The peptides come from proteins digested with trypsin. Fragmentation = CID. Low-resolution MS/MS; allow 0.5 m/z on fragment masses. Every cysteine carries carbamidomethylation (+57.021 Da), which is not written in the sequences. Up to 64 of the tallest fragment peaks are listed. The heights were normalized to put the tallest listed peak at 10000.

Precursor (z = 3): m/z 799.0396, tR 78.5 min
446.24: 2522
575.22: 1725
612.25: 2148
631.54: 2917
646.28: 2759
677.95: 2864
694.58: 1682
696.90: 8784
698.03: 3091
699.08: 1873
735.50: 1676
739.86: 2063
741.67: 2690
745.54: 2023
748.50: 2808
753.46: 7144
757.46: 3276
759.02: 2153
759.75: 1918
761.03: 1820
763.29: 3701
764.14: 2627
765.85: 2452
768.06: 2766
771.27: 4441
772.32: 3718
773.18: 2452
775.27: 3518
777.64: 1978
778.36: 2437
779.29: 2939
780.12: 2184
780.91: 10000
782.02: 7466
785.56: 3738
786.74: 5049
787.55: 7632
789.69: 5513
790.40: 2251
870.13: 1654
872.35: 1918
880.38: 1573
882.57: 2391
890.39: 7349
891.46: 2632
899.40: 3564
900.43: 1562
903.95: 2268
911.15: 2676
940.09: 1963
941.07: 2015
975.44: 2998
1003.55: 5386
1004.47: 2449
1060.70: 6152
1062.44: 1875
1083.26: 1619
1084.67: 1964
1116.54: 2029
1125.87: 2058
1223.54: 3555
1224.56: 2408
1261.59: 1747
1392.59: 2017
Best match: NLGASGEGNVYAQMIDEAEGLEK (99%)
Modified residues: none
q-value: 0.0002
Precursor neutral mass: 2394.097 Da
Identified fragments: 696.90 = b14++ | 890.39 = y8 | 753.46 = b15++ | 1060.70 = b21++ | 1003.55 = y9 | 899.40 = b10 | 775.27 = y7 | 975.44 = b19++ | 631.54 = b13++ or y11++ | 646.28 = y6 | 911.15 = b18++ | 891.46 = y8 isotope | 446.24 = y4 | 1004.47 = y9 isotope | 612.25 = b7-NH3 | 1392.59 = b14 | 1084.67 = y21++ | 872.35 = y8-H2O | 1062.44 = b11 | 1261.59 = b13 | 575.22 = y5 | 900.43 = b10 isotope